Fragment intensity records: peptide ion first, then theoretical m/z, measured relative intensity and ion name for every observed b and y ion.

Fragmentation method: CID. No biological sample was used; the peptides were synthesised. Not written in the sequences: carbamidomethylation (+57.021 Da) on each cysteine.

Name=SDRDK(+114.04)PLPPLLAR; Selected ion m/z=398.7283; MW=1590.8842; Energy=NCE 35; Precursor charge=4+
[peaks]
* x = 175.119, I = 2, ion = y1
* x = 180.087, I = 5, ion = b3²⁺
* x = 246.156, I = 19, ion = y2
* x = 285.192, I = 5, ion = y5²⁺
* x = 309.495, I = 2, ion = b7³⁺
* x = 333.719, I = 15, ion = y6²⁺
* x = 341.845, I = 57, ion = b8³⁺
* x = 359.167, I = 100, ion = b3
* x = 373.573, I = 2, ion = y9³⁺
* x = 374.196, I = 72, ion = b9³⁺
* x = 390.261, I = 3, ion = y7²⁺
* x = 411.915, I = 23, ion = y10³⁺
* x = 438.787, I = 8, ion = y8²⁺
* x = 449.586, I = 11, ion = b11³⁺
* x = 463.738, I = 40, ion = b7²⁺
* x = 472.324, I = 16, ion = y4
* x = 473.265, I = 5, ion = b12³⁺
* x = 474.194, I = 3, ion = b4
* x = 512.265, I = 61, ion = b8²⁺
* x = 559.856, I = 1, ion = y9²⁺
* x = 560.791, I = 68, ion = b9²⁺
* x = 569.377, I = 18, ion = y5
* x = 617.369, I = 27, ion = y10²⁺
* x = 666.430, I = 2, ion = y6

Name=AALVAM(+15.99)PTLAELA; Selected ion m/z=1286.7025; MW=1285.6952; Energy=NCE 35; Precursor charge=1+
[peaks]
* x = 573.307, I = 7, ion = b6
* x = 714.403, I = 31, ion = y7
* x = 771.407, I = 6, ion = b8
* x = 861.439, I = 10, ion = y8
* x = 884.491, I = 32, ion = b9
* x = 932.476, I = 6, ion = y9
* x = 955.528, I = 28, ion = b10
* x = 1031.544, I = 2, ion = y10
* x = 1084.571, I = 65, ion = b11
* x = 1144.628, I = 5, ion = y11
* x = 1197.655, I = 100, ion = b12

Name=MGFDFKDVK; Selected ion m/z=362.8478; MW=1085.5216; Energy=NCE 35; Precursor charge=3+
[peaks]
* x = 147.113, I = 2, ion = y1
* x = 189.069, I = 2, ion = b2
* x = 246.181, I = 63, ion = y2
* x = 318.689, I = 100, ion = y5²⁺
* x = 336.138, I = 2, ion = b3
* x = 421.181, I = 49, ion = b7²⁺
* x = 449.737, I = 6, ion = y7²⁺
* x = 451.165, I = 43, ion = b4
* x = 478.248, I = 67, ion = y8²⁺

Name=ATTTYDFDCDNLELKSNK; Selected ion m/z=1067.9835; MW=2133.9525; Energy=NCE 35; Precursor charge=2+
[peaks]
* x = 348.188, I = 20, ion = y3
* x = 375.187, I = 2, ion = b4
* x = 476.283, I = 18, ion = y4
* x = 538.251, I = 6, ion = b5
* x = 589.367, I = 39, ion = y5
* x = 610.801, I = 2, ion = y10²⁺
* x = 653.278, I = 19, ion = b6
* x = 668.314, I = 11, ion = y11²⁺
* x = 718.409, I = 24, ion = y6
* x = 741.848, I = 12, ion = y12²⁺
* x = 799.362, I = 7, ion = y13²⁺
* x = 800.346, I = 3, ion = b7
* x = 831.493, I = 14, ion = y7
* x = 880.893, I = 12, ion = y14²⁺
* x = 894.393, I = 20, ion = b15²⁺
* x = 915.373, I = 18, ion = b8
* x = 931.417, I = 20, ion = y15²⁺
* x = 937.909, I = 23, ion = b16²⁺
* x = 945.536, I = 67, ion = y8
* x = 981.941, I = 49, ion = y16²⁺
* x = 994.931, I = 8, ion = b17²⁺
* x = 1032.465, I = 25, ion = y17²⁺
* x = 1060.563, I = 6, ion = y9
* x = 1190.431, I = 16, ion = b10
* x = 1220.594, I = 100, ion = y10
* x = 1304.474, I = 4, ion = b11
* x = 1335.621, I = 60, ion = y11
* x = 1417.558, I = 11, ion = b12
* x = 1482.689, I = 60, ion = y12
* x = 1546.600, I = 18, ion = b13
* x = 1597.716, I = 48, ion = y13
* x = 1659.684, I = 11, ion = b14
* x = 1760.780, I = 9, ion = y14
* x = 1861.827, I = 3, ion = y15
* x = 1874.811, I = 5, ion = b16
* x = 1962.875, I = 3, ion = y16
* x = 1988.854, I = 1, ion = b17

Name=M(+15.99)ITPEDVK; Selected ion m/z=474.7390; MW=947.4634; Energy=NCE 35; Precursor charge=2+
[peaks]
* x = 147.113, I = 2, ion = y1
* x = 246.181, I = 30, ion = y2
* x = 261.127, I = 40, ion = b2
* x = 344.679, I = 2, ion = y6²⁺
* x = 361.208, I = 4, ion = y3
* x = 362.174, I = 26, ion = b3
* x = 587.304, I = 54, ion = y5
* x = 588.270, I = 17, ion = b5
* x = 688.351, I = 100, ion = y6
* x = 703.297, I = 25, ion = b6
* x = 801.435, I = 4, ion = y7
* x = 802.365, I = 6, ion = b7

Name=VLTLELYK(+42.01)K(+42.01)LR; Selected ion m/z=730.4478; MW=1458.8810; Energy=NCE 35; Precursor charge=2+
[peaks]
* x = 288.203, I = 22, ion = y2
* x = 314.207, I = 5, ion = b3
* x = 427.292, I = 5, ion = b4
* x = 458.309, I = 72, ion = y3
* x = 501.797, I = 2, ion = b8²⁺
* x = 556.334, I = 22, ion = b5
* x = 573.848, I = 9, ion = y8²⁺
* x = 586.850, I = 2, ion = b9²⁺
* x = 624.372, I = 31, ion = y9²⁺
* x = 628.414, I = 47, ion = y4
* x = 643.392, I = 3, ion = b10²⁺
* x = 669.418, I = 31, ion = b6
* x = 680.914, I = 4, ion = y10²⁺
* x = 791.477, I = 79, ion = y5
* x = 832.482, I = 17, ion = b7
* x = 904.561, I = 60, ion = y6
* x = 1002.587, I = 32, ion = b8
* x = 1033.604, I = 38, ion = y7
* x = 1146.688, I = 11, ion = y8
* x = 1172.693, I = 37, ion = b9
* x = 1247.736, I = 14, ion = y9
* x = 1285.777, I = 100, ion = b10

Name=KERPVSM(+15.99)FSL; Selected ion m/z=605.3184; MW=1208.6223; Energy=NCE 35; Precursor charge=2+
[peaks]
* x = 219.134, I = 11, ion = y2
* x = 258.145, I = 3, ion = b2
* x = 366.202, I = 6, ion = y3
* x = 414.246, I = 21, ion = b3
* x = 422.721, I = 6, ion = b7²⁺
* x = 476.750, I = 2, ion = y8²⁺
* x = 496.255, I = 51, ion = b8²⁺
* x = 511.299, I = 2, ion = b4
* x = 513.238, I = 16, ion = y4
* x = 539.771, I = 100, ion = b9²⁺
* x = 541.271, I = 7, ion = y9²⁺
* x = 610.367, I = 7, ion = b5
* x = 697.399, I = 9, ion = b6
* x = 699.338, I = 2, ion = y6
* x = 796.391, I = 17, ion = y7
* x = 844.435, I = 17, ion = b7
* x = 952.492, I = 12, ion = y8
* x = 991.503, I = 11, ion = b8
* x = 1078.535, I = 1, ion = b9
* x = 1081.535, I = 11, ion = y9

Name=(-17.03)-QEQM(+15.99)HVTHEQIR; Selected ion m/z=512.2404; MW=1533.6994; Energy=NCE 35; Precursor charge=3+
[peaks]
* x = 175.119, I = 13, ion = y1
* x = 241.082, I = 19, ion = b2
* x = 288.203, I = 11, ion = y2
* x = 327.121, I = 3, ion = b5²⁺
* x = 341.685, I = 67, ion = y5²⁺
* x = 369.140, I = 53, ion = b3
* x = 376.655, I = 3, ion = b6²⁺
* x = 392.209, I = 51, ion = y6²⁺
* x = 416.262, I = 48, ion = y3
* x = 427.179, I = 100, ion = b7²⁺
* x = 441.743, I = 87, ion = y7²⁺
* x = 495.709, I = 63, ion = b8²⁺
* x = 516.176, I = 2, ion = b4
* x = 545.304, I = 83, ion = y4
* x = 560.230, I = 21, ion = b9²⁺
* x = 583.790, I = 74, ion = y9²⁺
* x = 624.259, I = 24, ion = b10²⁺
* x = 647.820, I = 9, ion = y10²⁺
* x = 653.235, I = 19, ion = b5
* x = 680.801, I = 9, ion = b11²⁺
* x = 682.363, I = 30, ion = y5
* x = 712.341, I = 2, ion = y11²⁺
* x = 752.303, I = 18, ion = b6
* x = 783.411, I = 45, ion = y6
* x = 853.351, I = 14, ion = b7
* x = 882.479, I = 6, ion = y7
* x = 990.410, I = 1, ion = b8

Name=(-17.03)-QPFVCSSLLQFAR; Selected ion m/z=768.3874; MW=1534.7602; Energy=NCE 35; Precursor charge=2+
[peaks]
* x = 246.156, I = 10, ion = y2
* x = 356.160, I = 2, ion = b3
* x = 393.224, I = 55, ion = y3
* x = 417.745, I = 2, ion = y7²⁺
* x = 455.229, I = 25, ion = b4
* x = 521.283, I = 69, ion = y4
* x = 541.277, I = 3, ion = y9²⁺
* x = 590.811, I = 18, ion = y10²⁺
* x = 615.260, I = 29, ion = b5
* x = 634.367, I = 54, ion = y5
* x = 664.345, I = 100, ion = y11²⁺
* x = 702.292, I = 13, ion = b6
* x = 712.871, I = 3, ion = y12²⁺
* x = 747.451, I = 21, ion = y6
* x = 789.324, I = 3, ion = b7
* x = 834.483, I = 22, ion = y7
* x = 902.408, I = 13, ion = b8
* x = 921.515, I = 42, ion = y8
* x = 1015.492, I = 56, ion = b9
* x = 1081.546, I = 40, ion = y9
* x = 1143.550, I = 7, ion = b10
* x = 1180.614, I = 2, ion = y10
* x = 1290.619, I = 20, ion = b11
* x = 1327.683, I = 5, ion = y11
* x = 1361.656, I = 27, ion = b12

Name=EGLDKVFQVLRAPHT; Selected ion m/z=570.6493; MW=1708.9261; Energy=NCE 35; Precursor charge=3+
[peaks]
* x = 354.177, I = 17, ion = y3
* x = 397.238, I = 33, ion = y7²⁺
* x = 415.182, I = 17, ion = b4
* x = 425.214, I = 8, ion = y4
* x = 461.267, I = 25, ion = y8²⁺
* x = 508.774, I = 42, ion = b9²⁺
* x = 534.801, I = 83, ion = y9²⁺
* x = 543.277, I = 25, ion = b5
* x = 565.316, I = 50, ion = b10²⁺
* x = 581.315, I = 17, ion = y5
* x = 584.335, I = 75, ion = y10²⁺
* x = 643.367, I = 25, ion = b11²⁺
* x = 648.383, I = 100, ion = y11²⁺
* x = 678.885, I = 33, ion = b12²⁺
* x = 694.399, I = 50, ion = y6
* x = 705.896, I = 100, ion = y12²⁺
* x = 727.412, I = 67, ion = b13²⁺
* x = 762.438, I = 17, ion = y13²⁺
* x = 789.414, I = 8, ion = b7
* x = 790.949, I = 17, ion = y14²⁺
* x = 793.468, I = 25, ion = y7
* x = 795.941, I = 58, ion = b14²⁺

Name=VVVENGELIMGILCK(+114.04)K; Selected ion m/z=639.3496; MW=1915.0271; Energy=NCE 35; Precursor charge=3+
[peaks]
* x = 199.144, I = 6, ion = b2
* x = 298.213, I = 1, ion = b3
* x = 389.251, I = 1, ion = y2
* x = 416.739, I = 1, ion = y6²⁺
* x = 427.255, I = 2, ion = b4
* x = 482.259, I = 2, ion = y7²⁺
* x = 538.801, I = 1, ion = y8²⁺
* x = 541.298, I = 1, ion = b5
* x = 549.281, I = 9, ion = y3
* x = 595.343, I = 2, ion = y9²⁺
* x = 598.320, I = 1, ion = b6
* x = 659.865, I = 1, ion = y10²⁺
* x = 662.365, I = 7, ion = y4
* x = 688.375, I = 3, ion = y11²⁺
* x = 745.397, I = 9, ion = y12²⁺
* x = 775.449, I = 2, ion = y5
* x = 809.918, I = 15, ion = y13²⁺
* x = 832.471, I = 5, ion = y6
* x = 840.446, I = 1, ion = b8
* x = 859.452, I = 100, ion = y14²⁺
* x = 885.468, I = 3, ion = b15²⁺
* x = 908.987, I = 4, ion = y15²⁺
* x = 953.530, I = 2, ion = b9
* x = 963.511, I = 2, ion = y7
* x = 1141.592, I = 2, ion = b11

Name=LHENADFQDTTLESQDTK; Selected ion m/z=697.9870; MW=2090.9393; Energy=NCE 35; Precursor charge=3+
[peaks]
* x = 248.160, I = 14, ion = y2
* x = 251.150, I = 5, ion = b2
* x = 363.187, I = 21, ion = y3
* x = 410.706, I = 7, ion = y7²⁺
* x = 414.188, I = 10, ion = b7²⁺
* x = 461.230, I = 7, ion = y8²⁺
* x = 478.217, I = 14, ion = b8²⁺
* x = 491.246, I = 29, ion = y4
* x = 494.236, I = 5, ion = b4
* x = 511.754, I = 12, ion = y9²⁺
* x = 535.731, I = 14, ion = b9²⁺
* x = 565.273, I = 7, ion = b5
* x = 569.267, I = 7, ion = y10²⁺
* x = 578.278, I = 100, ion = y5
* x = 586.254, I = 79, ion = b10²⁺
* x = 633.296, I = 14, ion = y11²⁺
* x = 636.778, I = 36, ion = b11²⁺
* x = 680.300, I = 88, ion = b6
* x = 707.321, I = 100, ion = y6
* x = 757.842, I = 64, ion = b13²⁺
* x = 801.358, I = 45, ion = b14²⁺
* x = 820.405, I = 90, ion = y7
* x = 827.368, I = 14, ion = b7
* x = 856.884, I = 14, ion = y15²⁺
* x = 865.387, I = 36, ion = b15²⁺
* x = 921.452, I = 43, ion = y8
* x = 922.900, I = 40, ion = b16²⁺
* x = 955.427, I = 17, ion = b8
* x = 973.424, I = 52, ion = b17²⁺
* x = 1022.500, I = 12, ion = y9
* x = 1070.454, I = 12, ion = b9
* x = 1137.527, I = 14, ion = y10
* x = 1171.501, I = 5, ion = b10
* x = 1272.549, I = 5, ion = b11